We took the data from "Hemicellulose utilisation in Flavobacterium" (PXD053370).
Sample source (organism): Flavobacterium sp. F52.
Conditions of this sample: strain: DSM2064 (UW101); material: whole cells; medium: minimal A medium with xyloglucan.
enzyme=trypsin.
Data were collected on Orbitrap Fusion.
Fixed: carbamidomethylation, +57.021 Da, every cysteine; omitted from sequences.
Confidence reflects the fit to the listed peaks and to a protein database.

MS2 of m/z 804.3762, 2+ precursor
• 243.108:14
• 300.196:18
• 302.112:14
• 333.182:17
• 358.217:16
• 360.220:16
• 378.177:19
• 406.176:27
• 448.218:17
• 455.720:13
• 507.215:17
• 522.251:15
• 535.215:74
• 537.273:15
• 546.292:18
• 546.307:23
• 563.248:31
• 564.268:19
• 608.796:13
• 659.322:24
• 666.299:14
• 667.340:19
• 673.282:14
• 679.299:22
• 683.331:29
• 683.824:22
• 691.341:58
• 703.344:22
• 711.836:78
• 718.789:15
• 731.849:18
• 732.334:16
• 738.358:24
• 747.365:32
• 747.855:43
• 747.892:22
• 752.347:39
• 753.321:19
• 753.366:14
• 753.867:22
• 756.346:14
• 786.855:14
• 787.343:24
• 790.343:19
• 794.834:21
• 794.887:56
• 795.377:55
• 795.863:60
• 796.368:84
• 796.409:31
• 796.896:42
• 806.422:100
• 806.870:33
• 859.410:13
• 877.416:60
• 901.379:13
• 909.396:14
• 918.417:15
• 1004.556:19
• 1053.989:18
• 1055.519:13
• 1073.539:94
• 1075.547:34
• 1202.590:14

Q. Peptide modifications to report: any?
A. No, nothing to report.

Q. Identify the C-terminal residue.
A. Lysine [K].

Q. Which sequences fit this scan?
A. NAGYEPVWKDWDK, probability 99%

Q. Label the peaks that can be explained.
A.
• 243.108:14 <b3>
• 300.196:18 <unassigned>
• 302.112:14 <unassigned>
• 333.182:17 <unassigned>
• 358.217:16 <unassigned>
• 360.220:16 <unassigned>
• 378.177:19 <a4>
• 406.176:27 <b4>
• 448.218:17 <y3>
• 455.720:13 <unassigned>
• 507.215:17 <unassigned>
• 522.251:15 <unassigned>
• 535.215:74 <b5>
• 537.273:15 <y8(2+)>
• 546.292:18 <unassigned>
• 546.307:23 <unassigned>
• 563.248:31 <y4>
• 564.268:19 <unassigned>
• 608.796:13 <unassigned>
• 659.322:24 <unassigned>
• 666.299:14 <unassigned>
• 667.340:19 <unassigned>
• 673.282:14 <unassigned>
• 679.299:22 <unassigned>
• 683.331:29 <y10(2+)>
• 683.824:22 <unassigned>
• 691.341:58 <y5>
• 703.344:22 <unassigned>
• 711.836:78 <y11(2+)>
• 718.789:15 <unassigned>
• 731.849:18 <unassigned>
• 732.334:16 <unassigned>
• 738.358:24 <y12-18(2+)>
• 747.365:32 <y12(2+)>
• 747.855:43 <unassigned>
• 747.892:22 <unassigned>
• 752.347:39 <unassigned>
• 753.321:19 <unassigned>
• 753.366:14 <unassigned>
• 753.867:22 <unassigned>
• 756.346:14 <unassigned>
• 786.855:14 <unassigned>
• 787.343:24 <unassigned>
• 790.343:19 <unassigned>
• 794.834:21 <unassigned>
• 794.887:56 <unassigned>
• 795.377:55 <parent-18(2+)>
• 795.863:60 <parent-17(2+)>
• 796.368:84 <parent-17(2+) M+1>
• 796.409:31 <unassigned>
• 796.896:42 <unassigned>
• 806.422:100 <unassigned>
• 806.870:33 <unassigned>
• 859.410:13 <y6-18>
• 877.416:60 <y6>
• 901.379:13 <unassigned>
• 909.396:14 <unassigned>
• 918.417:15 <unassigned>
• 1004.556:19 <unassigned>
• 1053.989:18 <unassigned>
• 1055.519:13 <y8-18>
• 1073.539:94 <y8>
• 1075.547:34 <unassigned>
• 1202.590:14 <y9>

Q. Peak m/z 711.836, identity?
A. The signal at m/z 711.836 is annotated y11(2+): the last 11 residues (GYEPVWKDWDK), charge 2+.

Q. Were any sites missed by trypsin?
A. Yes, 1; the enzyme did not cut after K9.

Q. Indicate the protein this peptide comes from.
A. 2-iminoacetate synthase (thiH, A0AAC9GH67, Flavobacterium anhuiense), residues 355 to 367; it is shared, with other genes numbering 2.